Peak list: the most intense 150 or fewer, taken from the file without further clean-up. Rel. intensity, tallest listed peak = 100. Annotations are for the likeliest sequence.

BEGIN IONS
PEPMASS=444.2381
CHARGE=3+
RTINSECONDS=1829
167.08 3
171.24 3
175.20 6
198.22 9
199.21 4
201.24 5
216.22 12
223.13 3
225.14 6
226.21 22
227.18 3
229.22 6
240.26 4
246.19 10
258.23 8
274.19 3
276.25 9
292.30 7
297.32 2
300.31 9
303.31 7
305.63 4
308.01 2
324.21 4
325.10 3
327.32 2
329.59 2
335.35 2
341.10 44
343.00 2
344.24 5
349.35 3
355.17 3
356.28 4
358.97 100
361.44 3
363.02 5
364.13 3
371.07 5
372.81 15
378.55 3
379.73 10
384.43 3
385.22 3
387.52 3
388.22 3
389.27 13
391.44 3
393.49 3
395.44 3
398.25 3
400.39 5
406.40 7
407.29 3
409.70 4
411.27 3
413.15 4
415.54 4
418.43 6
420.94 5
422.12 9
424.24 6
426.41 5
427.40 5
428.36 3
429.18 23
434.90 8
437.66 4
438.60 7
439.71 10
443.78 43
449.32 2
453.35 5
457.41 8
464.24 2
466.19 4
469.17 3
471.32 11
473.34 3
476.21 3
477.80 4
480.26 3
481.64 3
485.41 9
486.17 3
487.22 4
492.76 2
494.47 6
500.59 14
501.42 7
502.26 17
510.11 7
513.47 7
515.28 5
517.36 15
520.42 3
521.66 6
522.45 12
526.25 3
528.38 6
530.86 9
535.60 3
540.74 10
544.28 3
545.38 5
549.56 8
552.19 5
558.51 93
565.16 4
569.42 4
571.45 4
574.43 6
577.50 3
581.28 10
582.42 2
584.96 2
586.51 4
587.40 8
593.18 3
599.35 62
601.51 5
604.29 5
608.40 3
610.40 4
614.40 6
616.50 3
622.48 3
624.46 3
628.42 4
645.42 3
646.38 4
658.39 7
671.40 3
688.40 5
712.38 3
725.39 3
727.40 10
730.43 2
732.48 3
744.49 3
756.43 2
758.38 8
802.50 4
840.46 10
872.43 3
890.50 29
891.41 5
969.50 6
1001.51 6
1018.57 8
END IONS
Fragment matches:
y2+: 276.25
y4+: 502.26
y5+: 599.35
y5++: 300.31
y6+: 727.40
y7+: 890.50
y8+: 1018.57
y9++: 558.51
y9+++: 372.81
b2+: 216.22
b6+: 732.48
y2-H2O+: 258.23
y5-H2O+: 581.28
y9-H2O++: 549.56
b2-H2O+: 198.22
y5-H2O+ M+1: 582.42
y7+ M+1: 891.41
Possible peptides:
1) SKPQYKPPEEK (confidence 0.99)
Molecular formula: C60H95N15O19
Theoretical neutral mass: 1329.6929 Da
Precursor mass error: -0.3 ppm
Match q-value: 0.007
Source protein: Microtubule-associated protein 6 (MAP6, A0A6J0V473)
Taxon: Pogona vitticeps

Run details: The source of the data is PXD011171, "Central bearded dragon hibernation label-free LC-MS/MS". Sampled organism(s): Pogona vitticeps. Proteins were digested with trypsin. Instrument used: Orbitrap Fusion Lumos. Fragment masses are of low resolution, good to about 0.5 m/z.